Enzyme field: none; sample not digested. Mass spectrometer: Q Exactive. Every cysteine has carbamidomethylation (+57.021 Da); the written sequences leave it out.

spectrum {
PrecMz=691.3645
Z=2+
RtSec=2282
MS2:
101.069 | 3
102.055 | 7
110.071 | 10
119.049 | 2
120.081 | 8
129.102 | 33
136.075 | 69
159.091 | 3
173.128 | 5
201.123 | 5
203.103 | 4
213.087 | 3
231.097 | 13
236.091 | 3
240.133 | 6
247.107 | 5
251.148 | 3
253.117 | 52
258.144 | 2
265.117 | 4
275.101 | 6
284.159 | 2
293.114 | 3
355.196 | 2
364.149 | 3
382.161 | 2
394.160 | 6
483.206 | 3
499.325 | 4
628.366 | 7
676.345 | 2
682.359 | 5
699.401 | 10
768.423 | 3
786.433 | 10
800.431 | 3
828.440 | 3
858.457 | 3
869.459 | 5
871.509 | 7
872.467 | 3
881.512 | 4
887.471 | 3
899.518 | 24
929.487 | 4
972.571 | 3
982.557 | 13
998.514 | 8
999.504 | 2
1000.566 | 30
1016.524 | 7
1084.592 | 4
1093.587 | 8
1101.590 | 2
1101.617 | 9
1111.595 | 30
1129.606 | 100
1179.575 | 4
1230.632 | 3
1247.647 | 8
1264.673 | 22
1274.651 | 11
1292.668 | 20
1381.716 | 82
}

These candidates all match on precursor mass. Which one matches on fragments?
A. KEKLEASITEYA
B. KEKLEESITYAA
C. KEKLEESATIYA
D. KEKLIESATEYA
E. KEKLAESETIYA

A. The number of matched b and y ions is 12 for A, 4 for B, 7 for C, 9 for D and 8 for E.

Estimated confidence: secure
Assigned peaks: imm. E 102.055, imm. Y 136.075, internal SI-CO 173.128, internal SI 201.123, internal TE-CO 203.103, internal TE-H2O 213.087, internal TE 231.097, b2-H2O 240.133, y2 253.117, b2 258.144, internal EY-CO 265.117, internal EY-H2O 275.101, internal EY 293.114, y3-H2O 364.149, y3 382.161, internal TEY 394.160, y4 483.206, b4 499.325, b5 628.366, parent-H2O^2 682.359, b6 699.401, b7-H2O 768.423, b7 786.433, b8-H2O 881.512, b8 899.518, a9 972.571, b9-H2O 982.557, b9 1000.566, a10 1101.617, b10-H2O 1111.595, b10 1129.606, a11 1264.673, b11-H2O 1274.651, b11 1292.668, parent 1381.716